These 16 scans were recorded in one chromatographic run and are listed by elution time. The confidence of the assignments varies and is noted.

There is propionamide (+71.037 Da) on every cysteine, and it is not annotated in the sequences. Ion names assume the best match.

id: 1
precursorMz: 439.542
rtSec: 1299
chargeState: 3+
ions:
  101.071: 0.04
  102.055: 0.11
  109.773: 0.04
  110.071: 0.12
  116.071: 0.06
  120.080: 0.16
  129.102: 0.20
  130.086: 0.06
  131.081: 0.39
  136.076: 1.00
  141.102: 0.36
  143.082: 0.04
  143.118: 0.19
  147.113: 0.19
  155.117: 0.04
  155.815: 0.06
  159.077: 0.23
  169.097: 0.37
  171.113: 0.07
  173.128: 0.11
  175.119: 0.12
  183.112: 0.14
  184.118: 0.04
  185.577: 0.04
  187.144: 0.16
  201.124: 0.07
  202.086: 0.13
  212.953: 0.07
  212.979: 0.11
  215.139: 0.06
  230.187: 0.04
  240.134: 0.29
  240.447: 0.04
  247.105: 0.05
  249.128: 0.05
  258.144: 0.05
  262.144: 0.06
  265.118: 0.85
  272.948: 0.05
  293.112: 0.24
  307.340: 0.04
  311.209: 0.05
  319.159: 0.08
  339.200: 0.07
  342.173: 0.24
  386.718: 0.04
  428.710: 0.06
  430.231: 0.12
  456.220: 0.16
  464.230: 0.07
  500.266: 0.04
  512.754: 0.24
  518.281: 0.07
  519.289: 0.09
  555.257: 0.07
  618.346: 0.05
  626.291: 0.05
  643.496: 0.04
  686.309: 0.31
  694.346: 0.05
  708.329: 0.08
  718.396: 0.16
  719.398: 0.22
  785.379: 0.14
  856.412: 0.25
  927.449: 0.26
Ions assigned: [(102.055, "imm. E"), (110.071, "imm. H"), (129.102, "y1-H2O"), (130.086, "y1-NH3"), (136.076, "imm. Y"), (141.102, "int PA-CO"), (143.082, "int AA"), (143.118, "int AV-CO"), (147.113, "y1"), (169.097, "int PA"), (171.113, "int AV"), (240.134, "int PAA"), (258.144, "int AVS"), (265.118, "a2"), (293.112, "b2"), (319.159, "y3"), (339.200, "int PAAV"), (342.173, "y10+++"), (428.710, "y8++"), (456.220, "y4"), (464.230, "y9++"), (512.754, "y10++"), (686.309, "y6"), (785.379, "y7"), (856.412, "y8"), (927.449, "y9")]
Top candidate: YEPAAVSE[+14.0157]HGDK, 0.90
From protein: Sodium/potassium-transporting ATPase subunit alpha-1 (ATP1A1, Q08DA1) | Residues the ladder does not order: Y1-E2, S7-E8, G10-D11

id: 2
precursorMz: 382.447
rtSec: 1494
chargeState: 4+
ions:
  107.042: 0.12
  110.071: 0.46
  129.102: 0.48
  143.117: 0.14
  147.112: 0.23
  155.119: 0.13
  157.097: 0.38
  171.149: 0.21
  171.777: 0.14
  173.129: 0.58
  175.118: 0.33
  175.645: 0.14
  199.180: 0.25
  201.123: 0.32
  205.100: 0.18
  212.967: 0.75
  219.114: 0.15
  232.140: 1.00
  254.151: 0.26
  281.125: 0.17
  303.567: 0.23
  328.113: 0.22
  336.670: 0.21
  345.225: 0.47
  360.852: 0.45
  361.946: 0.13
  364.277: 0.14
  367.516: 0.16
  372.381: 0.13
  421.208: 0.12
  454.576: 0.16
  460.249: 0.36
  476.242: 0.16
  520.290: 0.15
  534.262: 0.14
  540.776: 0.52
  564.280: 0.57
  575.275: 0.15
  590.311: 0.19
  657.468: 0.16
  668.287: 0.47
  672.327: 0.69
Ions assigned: [(110.071, "imm. H"), (175.118, "y1"), (232.140, "y2"), (281.125, "int HE[+14.0157]"), (328.113, "int PDD"), (336.670, "y6++"), (345.225, "y3"), (360.852, "y9+++"), (460.249, "y4"), (520.290, "b5-CH4SO"), (534.262, "b9++"), (540.776, "y9++"), (575.275, "y5"), (590.311, "y10++"), (672.327, "y6")]
Top candidate: TM[+15.9949]VVHE[+14.0157]KPDDLGR, 0.85
Residues the ladder does not order: T1-V3, H5-K7

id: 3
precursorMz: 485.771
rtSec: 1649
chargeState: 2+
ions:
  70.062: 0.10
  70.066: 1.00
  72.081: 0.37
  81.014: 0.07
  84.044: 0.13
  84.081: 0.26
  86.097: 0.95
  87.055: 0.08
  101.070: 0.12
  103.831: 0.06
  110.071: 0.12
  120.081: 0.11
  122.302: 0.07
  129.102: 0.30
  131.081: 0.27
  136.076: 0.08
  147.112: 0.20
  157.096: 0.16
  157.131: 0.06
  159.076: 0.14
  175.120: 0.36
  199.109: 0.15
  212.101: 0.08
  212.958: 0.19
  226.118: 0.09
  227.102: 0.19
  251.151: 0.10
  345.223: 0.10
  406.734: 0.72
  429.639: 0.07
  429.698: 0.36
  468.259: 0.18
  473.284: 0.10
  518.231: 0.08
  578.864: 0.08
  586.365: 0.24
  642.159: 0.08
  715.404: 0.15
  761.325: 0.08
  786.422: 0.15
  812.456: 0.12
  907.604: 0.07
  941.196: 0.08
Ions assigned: [(70.066, "imm. P"), (72.081, "imm. V"), (84.044, "imm. E-H2O"), (86.097, "imm. L/I"), (101.070, "imm. Q"), (131.081, "a2"), (159.076, "b2"), (175.120, "y1"), (199.109, "int PE-CO"), (227.102, "int PE"), (345.223, "y3"), (406.734, "y7++"), (473.284, "y4"), (586.365, "y5"), (715.404, "y6"), (812.456, "y7")]
Top candidate: SAPELQAVR, 0.99
From protein: Coatomer subunit epsilon (COPE, Q28104) | Residues the ladder does not order: S1-A2, A7-V8

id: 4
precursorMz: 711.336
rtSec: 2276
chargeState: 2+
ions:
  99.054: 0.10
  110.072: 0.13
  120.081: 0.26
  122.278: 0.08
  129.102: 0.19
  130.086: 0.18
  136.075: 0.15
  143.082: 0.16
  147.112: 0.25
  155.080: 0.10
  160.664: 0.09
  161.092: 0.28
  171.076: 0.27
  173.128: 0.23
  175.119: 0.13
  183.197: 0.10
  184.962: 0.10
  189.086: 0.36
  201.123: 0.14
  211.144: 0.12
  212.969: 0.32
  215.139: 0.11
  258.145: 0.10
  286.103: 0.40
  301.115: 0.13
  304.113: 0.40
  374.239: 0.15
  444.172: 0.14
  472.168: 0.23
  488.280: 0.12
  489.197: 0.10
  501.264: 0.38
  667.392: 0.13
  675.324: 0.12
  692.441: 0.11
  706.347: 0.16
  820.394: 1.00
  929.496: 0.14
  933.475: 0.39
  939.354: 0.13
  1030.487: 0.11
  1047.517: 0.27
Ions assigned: [(129.102, "y1-H2O"), (130.086, "y1-NH3"), (147.112, "y1"), (161.092, "a2"), (171.076, "b2-H2O"), (189.086, "b2"), (286.103, "b3-H2O"), (301.115, "int DAN"), (304.113, "b3"), (374.239, "y3"), (472.168, "b5-NH3"), (488.280, "y4"), (489.197, "b5"), (706.347, "y5"), (820.394, "y6"), (933.475, "y7"), (1030.487, "y8-NH3"), (1047.517, "y8")]
Top candidate: TSDANINW[+31.9898]NNLK, 0.90
From protein: Serotransferrin (TF, Q29443) | Residues the ladder does not order: T1-S2, N10-L11

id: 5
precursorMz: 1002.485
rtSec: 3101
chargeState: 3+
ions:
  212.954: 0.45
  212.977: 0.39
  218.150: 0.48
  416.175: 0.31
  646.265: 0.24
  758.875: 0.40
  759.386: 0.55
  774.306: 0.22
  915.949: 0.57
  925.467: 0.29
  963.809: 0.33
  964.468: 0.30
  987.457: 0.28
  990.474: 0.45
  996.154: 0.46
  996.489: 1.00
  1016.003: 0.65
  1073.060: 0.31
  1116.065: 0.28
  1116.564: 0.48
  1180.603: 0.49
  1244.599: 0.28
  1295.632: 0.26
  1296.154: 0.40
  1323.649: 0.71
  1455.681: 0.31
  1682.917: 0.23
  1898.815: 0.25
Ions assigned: [(218.150, "y2"), (416.175, "b4"), (646.265, "b6"), (759.386, "y14++"), (996.489, "p-H2O+++"), (1073.060, "y20++"), (1116.564, "y21++"), (1180.603, "y22++"), (1295.632, "y24++")]
Top candidate: DDKGTEQSITVAQDEGIRPN[+0.9840]TTMEGLAK, 0.30 / DDKGTEQ[+0.9840]SITVAQDEGIRPNTTMEGLAK, 0.05

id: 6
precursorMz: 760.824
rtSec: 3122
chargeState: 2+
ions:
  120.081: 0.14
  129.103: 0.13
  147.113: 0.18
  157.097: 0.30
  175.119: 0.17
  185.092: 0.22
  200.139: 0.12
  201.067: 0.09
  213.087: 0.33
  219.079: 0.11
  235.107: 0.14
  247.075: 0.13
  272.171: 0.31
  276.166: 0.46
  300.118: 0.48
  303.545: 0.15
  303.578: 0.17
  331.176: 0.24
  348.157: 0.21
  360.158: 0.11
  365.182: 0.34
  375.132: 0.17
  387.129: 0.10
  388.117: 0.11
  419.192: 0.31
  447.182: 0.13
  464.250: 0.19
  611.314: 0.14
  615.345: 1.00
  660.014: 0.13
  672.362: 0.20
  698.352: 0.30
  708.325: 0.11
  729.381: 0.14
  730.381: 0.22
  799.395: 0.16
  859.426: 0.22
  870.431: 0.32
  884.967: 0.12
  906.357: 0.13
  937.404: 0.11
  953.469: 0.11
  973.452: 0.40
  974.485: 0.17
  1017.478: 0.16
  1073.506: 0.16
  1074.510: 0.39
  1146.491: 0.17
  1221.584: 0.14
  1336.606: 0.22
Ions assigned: [(120.081, "imm. F"), (129.103, "y1-H2O"), (147.113, "y1"), (219.079, "a2"), (247.075, "b2"), (348.157, "y2-NH3"), (365.182, "y2"), (375.132, "b3"), (464.250, "y3"), (611.314, "y4"), (698.352, "y5"), (799.395, "y6"), (870.431, "y7"), (953.469, "y8-CH4SO"), (1017.478, "y8"), (1146.491, "y9")]
Top candidate: MDQEM[+15.9949]ATSFVW[+31.9898]K, 0.90
From protein: Carboxylic ester hydrolase (BREH1, F6RL89) | Residues the ladder does not order: M1-D2

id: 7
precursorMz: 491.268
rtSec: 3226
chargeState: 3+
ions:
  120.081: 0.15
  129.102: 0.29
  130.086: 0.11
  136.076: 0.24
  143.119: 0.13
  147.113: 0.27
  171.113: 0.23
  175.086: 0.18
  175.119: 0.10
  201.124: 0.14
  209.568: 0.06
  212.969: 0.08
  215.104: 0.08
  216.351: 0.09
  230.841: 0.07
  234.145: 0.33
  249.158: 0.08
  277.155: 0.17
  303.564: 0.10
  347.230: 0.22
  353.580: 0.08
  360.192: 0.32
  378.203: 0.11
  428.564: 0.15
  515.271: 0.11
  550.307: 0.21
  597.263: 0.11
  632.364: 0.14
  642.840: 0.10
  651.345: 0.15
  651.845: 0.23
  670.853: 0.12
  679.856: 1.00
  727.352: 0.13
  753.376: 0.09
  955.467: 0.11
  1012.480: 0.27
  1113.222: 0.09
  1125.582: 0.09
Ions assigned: [(129.102, "y1-H2O"), (130.086, "y1-NH3"), (143.119, "a2"), (147.113, "y1"), (171.113, "b2"), (201.124, "int LS"), (234.145, "y2"), (347.230, "y3"), (515.271, "int GW[+15.9949]VR"), (550.307, "y10++"), (632.364, "y6"), (642.840, "y11-NH3++"), (651.345, "y11++"), (651.845, "y11++ 13C"), (670.853, "y12-H2O++"), (679.856, "y12++"), (1125.582, "b10")]
Top candidate: LGW[+15.9949]VRPDLGDLSK, 0.70

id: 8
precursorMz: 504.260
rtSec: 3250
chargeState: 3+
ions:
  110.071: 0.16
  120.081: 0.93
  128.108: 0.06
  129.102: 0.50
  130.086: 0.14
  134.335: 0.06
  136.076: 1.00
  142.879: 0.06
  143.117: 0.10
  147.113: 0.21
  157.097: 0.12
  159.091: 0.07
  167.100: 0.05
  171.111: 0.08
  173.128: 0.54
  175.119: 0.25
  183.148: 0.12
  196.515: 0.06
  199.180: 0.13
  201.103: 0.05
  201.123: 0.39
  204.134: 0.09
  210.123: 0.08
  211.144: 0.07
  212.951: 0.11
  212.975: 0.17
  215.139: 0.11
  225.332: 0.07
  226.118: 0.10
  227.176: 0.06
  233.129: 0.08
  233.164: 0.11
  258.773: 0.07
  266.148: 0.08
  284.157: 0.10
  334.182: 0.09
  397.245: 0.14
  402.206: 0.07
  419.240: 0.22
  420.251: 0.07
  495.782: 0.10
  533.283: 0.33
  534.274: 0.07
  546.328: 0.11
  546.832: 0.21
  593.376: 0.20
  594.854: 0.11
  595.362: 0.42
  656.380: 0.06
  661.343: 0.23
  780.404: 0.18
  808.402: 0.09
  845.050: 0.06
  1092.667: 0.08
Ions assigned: [(120.081, "imm. F"), (173.128, "a2"), (175.119, "y1"), (201.123, "b2"), (210.123, "y3++"), (284.157, "b3-H2O"), (419.240, "y3"), (533.283, "y4"), (661.343, "y5"), (808.402, "y6")]
Top candidate: VTTVGGTSFQNPFR, 0.90
From protein: Tripeptidyl-peptidase 1 (TPP1, Q0V8B6) | Residues the ladder does not order: V1-T2, T3-S8, P12-F13

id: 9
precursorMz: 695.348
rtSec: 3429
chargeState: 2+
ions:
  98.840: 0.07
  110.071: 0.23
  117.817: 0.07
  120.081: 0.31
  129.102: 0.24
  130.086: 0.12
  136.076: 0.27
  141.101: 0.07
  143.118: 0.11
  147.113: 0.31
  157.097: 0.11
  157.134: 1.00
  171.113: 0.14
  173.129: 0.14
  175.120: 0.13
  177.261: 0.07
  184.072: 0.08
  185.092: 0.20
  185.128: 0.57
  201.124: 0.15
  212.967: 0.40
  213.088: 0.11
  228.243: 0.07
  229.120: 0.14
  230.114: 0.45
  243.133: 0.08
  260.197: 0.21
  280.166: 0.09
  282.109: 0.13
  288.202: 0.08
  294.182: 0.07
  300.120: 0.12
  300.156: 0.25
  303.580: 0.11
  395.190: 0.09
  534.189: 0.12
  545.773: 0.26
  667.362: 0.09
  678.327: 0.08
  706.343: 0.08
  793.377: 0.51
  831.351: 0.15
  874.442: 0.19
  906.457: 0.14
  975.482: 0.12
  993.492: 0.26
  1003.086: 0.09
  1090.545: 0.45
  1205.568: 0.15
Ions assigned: [(129.102, "y1-H2O"), (130.086, "y1-NH3"), (147.113, "y1"), (157.097, "int PS-CO"), (157.134, "a2"), (173.129, "int SI-CO"), (185.092, "int PS"), (185.128, "b2"), (201.124, "int SI"), (213.088, "int DP"), (229.120, "int ID"), (260.197, "y2"), (282.109, "int DPS-H2O"), (300.120, "int DPS"), (300.156, "b3"), (545.773, "y9++"), (706.343, "y5"), (793.377, "y6"), (906.457, "y7"), (975.482, "y8-H2O"), (993.492, "y8"), (1090.545, "y9"), (1205.568, "y10")]
Top candidate: AIDPSISW[+15.9949]EDIK, 0.70

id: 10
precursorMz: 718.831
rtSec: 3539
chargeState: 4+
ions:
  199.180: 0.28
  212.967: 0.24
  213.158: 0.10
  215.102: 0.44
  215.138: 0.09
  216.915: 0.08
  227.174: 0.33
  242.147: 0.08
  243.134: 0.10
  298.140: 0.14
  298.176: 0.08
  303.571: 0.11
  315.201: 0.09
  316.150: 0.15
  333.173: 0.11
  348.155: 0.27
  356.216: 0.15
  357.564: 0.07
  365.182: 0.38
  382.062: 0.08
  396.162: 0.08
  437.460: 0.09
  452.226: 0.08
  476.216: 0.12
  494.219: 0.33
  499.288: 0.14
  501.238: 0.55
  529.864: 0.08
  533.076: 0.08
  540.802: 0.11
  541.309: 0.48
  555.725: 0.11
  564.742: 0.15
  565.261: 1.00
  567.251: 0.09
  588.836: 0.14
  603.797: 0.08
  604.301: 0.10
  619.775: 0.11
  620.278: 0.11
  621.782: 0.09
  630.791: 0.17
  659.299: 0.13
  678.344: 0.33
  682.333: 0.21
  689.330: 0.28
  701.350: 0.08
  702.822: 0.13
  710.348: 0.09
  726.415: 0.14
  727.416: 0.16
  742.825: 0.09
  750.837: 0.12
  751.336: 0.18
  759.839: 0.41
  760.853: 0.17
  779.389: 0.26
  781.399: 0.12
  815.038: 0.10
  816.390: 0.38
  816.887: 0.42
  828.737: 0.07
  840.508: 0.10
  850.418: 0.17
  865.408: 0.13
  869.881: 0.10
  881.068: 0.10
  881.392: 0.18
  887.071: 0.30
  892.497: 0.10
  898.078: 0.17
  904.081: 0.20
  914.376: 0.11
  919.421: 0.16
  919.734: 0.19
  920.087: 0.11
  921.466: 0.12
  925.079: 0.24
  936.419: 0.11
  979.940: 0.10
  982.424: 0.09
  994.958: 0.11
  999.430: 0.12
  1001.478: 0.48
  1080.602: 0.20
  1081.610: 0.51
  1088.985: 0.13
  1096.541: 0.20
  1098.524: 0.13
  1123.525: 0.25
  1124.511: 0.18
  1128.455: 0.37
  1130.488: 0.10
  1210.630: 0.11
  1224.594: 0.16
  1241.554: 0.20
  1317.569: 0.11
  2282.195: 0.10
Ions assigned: [(215.102, "b2"), (298.140, "b3-H2O"), (316.150, "b3"), (348.155, "y2-NH3"), (356.216, "int ELI"), (365.182, "y2"), (396.162, "int NSGH"), (452.226, "y8-H2O++"), (476.216, "y3-H2O"), (494.219, "y3"), (555.725, "b10-H2O++"), (564.742, "b10++"), (565.261, "y4"), (621.782, "y11-H2O++"), (630.791, "y11++"), (659.299, "y12++"), (678.344, "y5"), (702.822, "y13++"), (750.837, "y14-H2O++"), (751.336, "y14-NH3++"), (759.839, "y14++"), (779.389, "y6"), (816.390, "y15++"), (816.887, "y15++ 13C"), (850.418, "y7"), (921.466, "y8"), (925.079, "y25+++"), (994.958, "y18++"), (999.430, "b9"), (1088.985, "b21-H2O++"), (1123.525, "y10"), (1128.455, "b10"), (1241.554, "b11")]
Top candidate: VDTVNHM[+15.9949]ADELINSGHSDAATIAEW[+31.9898]K, 0.85
From protein: Spectrin beta chain (SPTBN1, A0A3Q1MXU7) | Residues the ladder does not order: V4-A8, S17-D18, W25-K26

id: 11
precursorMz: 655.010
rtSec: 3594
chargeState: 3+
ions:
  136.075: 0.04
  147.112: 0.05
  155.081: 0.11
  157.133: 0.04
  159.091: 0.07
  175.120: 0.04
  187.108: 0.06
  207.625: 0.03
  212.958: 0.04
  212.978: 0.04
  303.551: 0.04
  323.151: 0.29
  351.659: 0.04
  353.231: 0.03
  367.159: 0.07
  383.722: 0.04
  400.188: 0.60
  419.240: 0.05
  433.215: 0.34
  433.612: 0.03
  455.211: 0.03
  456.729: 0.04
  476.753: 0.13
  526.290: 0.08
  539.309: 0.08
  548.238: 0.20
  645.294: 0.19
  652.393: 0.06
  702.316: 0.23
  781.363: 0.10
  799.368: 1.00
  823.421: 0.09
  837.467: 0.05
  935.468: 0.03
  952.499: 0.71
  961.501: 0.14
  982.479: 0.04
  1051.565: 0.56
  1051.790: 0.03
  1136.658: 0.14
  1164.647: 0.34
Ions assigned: [(155.081, "int PG"), (159.091, "imm. W"), (175.120, "y1"), (323.151, "y6++"), (351.659, "y7++"), (353.231, "b3"), (367.159, "int PGPN[+0.9840]"), (383.722, "b6++"), (400.188, "y8++"), (419.240, "b7++"), (433.215, "y4"), (456.729, "y9++"), (476.753, "b8++"), (526.290, "b9++"), (539.309, "b4"), (548.238, "y5"), (645.294, "y6"), (652.393, "b5"), (702.316, "y7"), (781.363, "y8-H2O"), (799.368, "y8"), (837.467, "b7"), (935.468, "b8-NH3"), (952.499, "b8"), (1051.565, "b9"), (1136.658, "a10"), (1164.647, "b10")]
Top candidate: RPVWINADVLPGPN[+0.9840]GNSR, 0.99
From protein: Family with sequence similarity 151 member B (FAM151B, A0A3Q1N8K4) | Residues the ladder does not order: R1-V3, G15-S17

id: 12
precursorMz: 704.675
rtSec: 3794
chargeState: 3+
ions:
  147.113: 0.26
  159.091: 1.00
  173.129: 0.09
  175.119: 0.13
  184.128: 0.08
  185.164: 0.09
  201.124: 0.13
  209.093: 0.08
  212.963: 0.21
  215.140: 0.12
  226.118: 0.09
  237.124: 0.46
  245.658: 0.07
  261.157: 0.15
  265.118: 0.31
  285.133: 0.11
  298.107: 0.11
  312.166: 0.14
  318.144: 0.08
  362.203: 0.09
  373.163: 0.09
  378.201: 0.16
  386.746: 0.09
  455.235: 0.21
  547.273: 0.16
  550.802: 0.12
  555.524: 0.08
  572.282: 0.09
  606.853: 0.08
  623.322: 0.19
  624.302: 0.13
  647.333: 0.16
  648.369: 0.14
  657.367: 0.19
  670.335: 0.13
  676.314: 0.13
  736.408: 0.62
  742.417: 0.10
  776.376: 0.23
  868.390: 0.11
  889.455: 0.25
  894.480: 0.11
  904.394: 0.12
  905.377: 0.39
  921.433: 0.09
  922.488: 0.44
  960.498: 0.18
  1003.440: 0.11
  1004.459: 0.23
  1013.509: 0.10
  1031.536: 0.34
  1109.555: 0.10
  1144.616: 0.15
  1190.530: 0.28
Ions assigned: [(147.113, "y1"), (159.091, "imm. W"), (312.166, "b6++"), (373.163, "int WW"), (455.235, "b4"), (547.273, "y5"), (623.322, "b6"), (676.314, "y6"), (736.408, "b7"), (905.377, "y8"), (922.488, "b8"), (1004.459, "y9"), (1190.530, "y10")]
Top candidate: RSPNPALWWVNDQ[+0.9840]GDEVK, 0.90 / RSPNPALWWVN[+0.9840]DQGDEVK, 0.05
From protein: Acyl-coenzyme A synthetase ACSM1, mitochondrial (ACSM1, Q9BEA2) | Residues the ladder does not order: R1-N4, P5-A6, N11-D12, G14-V17

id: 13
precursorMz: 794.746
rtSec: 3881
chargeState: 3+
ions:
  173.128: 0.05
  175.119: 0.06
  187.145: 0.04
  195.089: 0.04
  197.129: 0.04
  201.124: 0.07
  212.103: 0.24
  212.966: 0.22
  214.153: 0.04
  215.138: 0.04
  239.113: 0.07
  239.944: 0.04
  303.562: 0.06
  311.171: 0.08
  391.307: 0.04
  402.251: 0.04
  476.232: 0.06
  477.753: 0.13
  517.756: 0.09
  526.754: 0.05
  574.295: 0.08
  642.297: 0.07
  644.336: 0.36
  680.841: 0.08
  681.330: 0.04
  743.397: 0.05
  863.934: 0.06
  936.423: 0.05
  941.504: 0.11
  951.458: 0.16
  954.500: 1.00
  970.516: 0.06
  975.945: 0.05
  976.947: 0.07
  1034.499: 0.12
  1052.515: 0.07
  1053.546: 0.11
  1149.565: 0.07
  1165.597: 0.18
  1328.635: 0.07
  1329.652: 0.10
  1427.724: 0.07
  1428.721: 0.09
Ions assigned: [(173.128, "int VT-CO"), (175.119, "y1"), (187.145, "int TL-CO"), (197.129, "int PV"), (201.124, "int VT"), (212.103, "int PN"), (215.138, "int TL"), (311.171, "int VPN"), (476.232, "b9++"), (477.753, "y9++"), (517.756, "b10-H2O++"), (526.754, "b10++"), (574.295, "b11-H2O++"), (644.336, "y6"), (743.397, "y7"), (951.458, "b9"), (954.500, "y9"), (1034.499, "b10-H2O"), (1052.515, "b10"), (1165.597, "b11"), (1427.724, "b13"), (1428.721, "b13 13C")]
Top candidate: SASQHPFPVTLYVPNVPEGSVR via the M+1 peak, 0.90
Residues the ladder does not order: S1-V9, Y12-V13, P14-N15, P17-V21

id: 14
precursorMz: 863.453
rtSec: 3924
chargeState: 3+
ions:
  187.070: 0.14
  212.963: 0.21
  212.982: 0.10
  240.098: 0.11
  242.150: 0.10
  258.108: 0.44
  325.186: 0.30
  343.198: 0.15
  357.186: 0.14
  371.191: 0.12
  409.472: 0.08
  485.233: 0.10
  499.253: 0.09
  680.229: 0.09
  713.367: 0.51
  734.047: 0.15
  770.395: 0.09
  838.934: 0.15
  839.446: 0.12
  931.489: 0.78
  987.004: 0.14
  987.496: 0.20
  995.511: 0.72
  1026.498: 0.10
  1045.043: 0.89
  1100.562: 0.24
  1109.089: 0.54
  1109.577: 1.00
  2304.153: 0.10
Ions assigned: [(187.070, "b2"), (240.098, "b3-H2O"), (242.150, "int IQ"), (258.108, "b3"), (325.186, "int LPGG"), (343.198, "a4"), (357.186, "y8++"), (371.191, "b4"), (499.253, "b5"), (713.367, "y8"), (838.934, "y16++"), (931.489, "y18++"), (987.004, "y19-NH3++"), (995.511, "y19++"), (1045.043, "y20++"), (1100.562, "y21-NH3++"), (1109.089, "y21++")]
Top candidate: EGAIQVQGQSLFFREALPGGGQAAR via the M+1 peak, 0.90
From protein: Putative protein-lysine deacylase ABHD14B (ABHD14B, A7YY28) | Residues the ladder does not order: E1-G2, G8-Q9, S10-L17, P18-R25

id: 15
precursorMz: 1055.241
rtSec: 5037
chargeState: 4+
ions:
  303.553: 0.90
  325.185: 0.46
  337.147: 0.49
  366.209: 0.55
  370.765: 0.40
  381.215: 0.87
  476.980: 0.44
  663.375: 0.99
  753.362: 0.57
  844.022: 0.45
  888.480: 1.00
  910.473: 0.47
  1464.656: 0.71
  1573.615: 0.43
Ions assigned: [(325.185, "b3"), (366.209, "y3"), (663.375, "y6"), (753.362, "int PFPTYF"), (888.480, "y9")]
Top candidate: NLPFPTYFPDEDEKELPEDLYDEEVCQPGAPSITFV via the M+3 peak, 0.55

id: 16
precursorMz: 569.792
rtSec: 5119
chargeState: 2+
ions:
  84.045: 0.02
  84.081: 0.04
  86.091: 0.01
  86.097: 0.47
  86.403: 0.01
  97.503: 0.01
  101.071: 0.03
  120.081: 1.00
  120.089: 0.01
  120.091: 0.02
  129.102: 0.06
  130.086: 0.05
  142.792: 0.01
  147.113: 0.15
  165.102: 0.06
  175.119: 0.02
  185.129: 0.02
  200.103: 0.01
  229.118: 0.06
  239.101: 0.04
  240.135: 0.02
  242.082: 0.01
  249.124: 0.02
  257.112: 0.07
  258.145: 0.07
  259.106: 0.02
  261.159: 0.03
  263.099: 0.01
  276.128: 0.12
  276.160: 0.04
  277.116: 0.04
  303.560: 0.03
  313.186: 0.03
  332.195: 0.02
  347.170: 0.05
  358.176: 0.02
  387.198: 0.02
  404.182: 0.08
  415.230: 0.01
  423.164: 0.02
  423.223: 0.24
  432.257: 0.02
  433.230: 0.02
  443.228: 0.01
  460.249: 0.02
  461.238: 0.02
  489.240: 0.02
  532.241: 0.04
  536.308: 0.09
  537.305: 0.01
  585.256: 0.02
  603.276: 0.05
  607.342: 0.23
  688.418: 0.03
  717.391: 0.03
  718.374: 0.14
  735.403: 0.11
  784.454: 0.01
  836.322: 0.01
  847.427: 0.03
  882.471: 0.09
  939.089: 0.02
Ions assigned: [(84.045, "imm. E-H2O"), (84.081, "imm. K-NH3"), (86.097, "imm. L/I"), (101.071, "imm. Q"), (120.081, "imm. F"), (129.102, "y1-H2O"), (130.086, "y1-NH3"), (147.113, "y1"), (185.129, "int AI"), (200.103, "int QA"), (229.118, "a2"), (239.101, "b2-H2O"), (249.124, "int FE-CO"), (257.112, "b2"), (258.145, "y2-H2O"), (259.106, "int FE-H2O"), (261.159, "int IF"), (276.160, "y2"), (277.116, "int FE"), (313.186, "int QAI"), (332.195, "int AIF"), (347.170, "int FQA"), (404.182, "b3"), (423.223, "y3"), (433.230, "y7-NH3++"), (461.238, "int AIFE"), (532.241, "b4"), (536.308, "y4"), (603.276, "b5"), (607.342, "y5"), (717.391, "y6-H2O"), (718.374, "y6-NH3"), (735.403, "y6"), (882.471, "y7")]
Top candidate: [+27.9949]-DIFQAIFEK, 0.90
From protein: Isocitrate dehydrogenase [NADP], mitochondrial (IDH2, Q04467) | Residues the ladder does not order: D1-I2

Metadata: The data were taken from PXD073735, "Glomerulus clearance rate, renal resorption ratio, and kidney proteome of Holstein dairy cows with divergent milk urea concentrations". Taxonomy: Bos taurus. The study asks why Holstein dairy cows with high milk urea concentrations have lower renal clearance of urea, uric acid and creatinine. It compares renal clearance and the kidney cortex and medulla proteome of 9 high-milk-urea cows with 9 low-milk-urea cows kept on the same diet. Recorded for this sample: strain: German Holstein; material: kidney cortex and medulla; medium: total mixed ration, 15% crude protein. enzyme=trypsin. Instrument: Q Exactive HF.